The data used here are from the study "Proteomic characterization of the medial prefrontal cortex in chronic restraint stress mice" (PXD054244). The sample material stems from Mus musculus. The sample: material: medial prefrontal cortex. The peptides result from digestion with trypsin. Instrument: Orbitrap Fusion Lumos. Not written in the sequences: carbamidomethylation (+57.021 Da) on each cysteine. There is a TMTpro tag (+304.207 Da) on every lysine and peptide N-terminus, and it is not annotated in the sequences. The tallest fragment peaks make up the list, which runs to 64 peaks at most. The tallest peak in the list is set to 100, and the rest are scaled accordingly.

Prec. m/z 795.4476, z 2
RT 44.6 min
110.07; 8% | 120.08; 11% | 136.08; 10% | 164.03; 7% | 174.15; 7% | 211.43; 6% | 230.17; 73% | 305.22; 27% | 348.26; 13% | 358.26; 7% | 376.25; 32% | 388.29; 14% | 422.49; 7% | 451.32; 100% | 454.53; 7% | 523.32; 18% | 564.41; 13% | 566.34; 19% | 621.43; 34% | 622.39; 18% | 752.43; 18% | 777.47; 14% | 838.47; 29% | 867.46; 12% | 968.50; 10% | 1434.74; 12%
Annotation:
| m/z | ion |
|---|---|
| 451.32 | y1 +K |
| 752.43 | y3 +WD |
| 867.46 | y4 +D |
| 968.50 | y5 +T |
| 376.25 | b1 +A |
| 523.32 | b2 +F |
| 622.39 | b3 +V |
| 838.47 | b5 +TD |
| 348.26 | a1 |
| 120.08 | imm. F |
| 305.22 | intact tag |
Sequence: AFVTDWDK, secure
Elemental formula: C62[13C]14H114N12[15N]4O20
Matched intensity: 55%
Bond coverage: 6 of 7
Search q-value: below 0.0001
Protein match: ATPase family AAA domain-containing protein 3A (Atad3a, Q925I1)
Location: 238-245